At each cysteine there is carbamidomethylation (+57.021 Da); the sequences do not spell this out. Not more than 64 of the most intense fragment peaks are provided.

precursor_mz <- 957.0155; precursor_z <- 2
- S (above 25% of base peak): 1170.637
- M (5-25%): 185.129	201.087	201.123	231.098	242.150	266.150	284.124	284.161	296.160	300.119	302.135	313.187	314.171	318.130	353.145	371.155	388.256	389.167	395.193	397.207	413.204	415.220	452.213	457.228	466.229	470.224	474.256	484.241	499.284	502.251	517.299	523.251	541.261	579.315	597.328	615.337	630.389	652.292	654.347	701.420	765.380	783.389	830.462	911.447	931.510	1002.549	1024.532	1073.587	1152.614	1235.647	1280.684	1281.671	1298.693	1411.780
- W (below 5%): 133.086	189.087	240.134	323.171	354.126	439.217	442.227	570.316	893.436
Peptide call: LSTEALQPAATEAIEQLK
Chance of being right: 99%
Theoretical neutral mass: 1912.0153 Da; Intensity explained: 71%; Bond coverage: 11 of 17; Residues whose order the peaks leave open: L1-S2, T3-A5, A13-I14, Q16-K18
Labelled peaks: {"y11": 1170.637, "internal-TEA": 302.135, "internal-STEA": 389.167, "b5-H2O": 484.241, "b5": 502.251, "y12-NH3": 1281.671, "internal-PAATEA": 541.261, "y4": 517.299, "y6": 701.420, "internal-TE": 231.098, "b3-H2O": 284.161, "internal-LQ": 242.150, "internal-EA": 201.087, "y8": 931.510, "internal-EAL": 314.171, "y12-H2O": 1280.684, "internal-STE-H2O": 300.119, "y9": 1002.549, "internal-AL": 185.129, "a5": 474.256, "y13": 1411.780, "y12": 1298.693, "internal-TEA-H2O": 284.124, "internal-ALQ": 313.187, "internal-PAATE": 470.224, "b6": 615.337, "b4-H2O": 413.204, "y4-H2O": 499.284, "internal-STE": 318.130, "internal-TEAL": 415.220, "y10": 1073.587, "internal-EAL-H2O": 296.160, "b6-H2O": 597.328, "y7": 830.462, "y3": 388.256, "b2": 201.123, "internal-PAA": 240.134, "internal-EALQ": 442.227, "internal-ST": 189.087}

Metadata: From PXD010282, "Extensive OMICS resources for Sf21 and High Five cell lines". Species listed for the study: Spodoptera frugiperda and Trichoplusia ni. Experimental condition: strain: Sf21; material: cells; extract: tryptic peptides, high pH reversed-phase prefractionated; method: MaxQuant Andromeda peak list, HCD FTMS. Enzyme used for proteolysis: trypsin. Processing: isotope clusters collapsed and converted to charge 1; other peaks left as measured.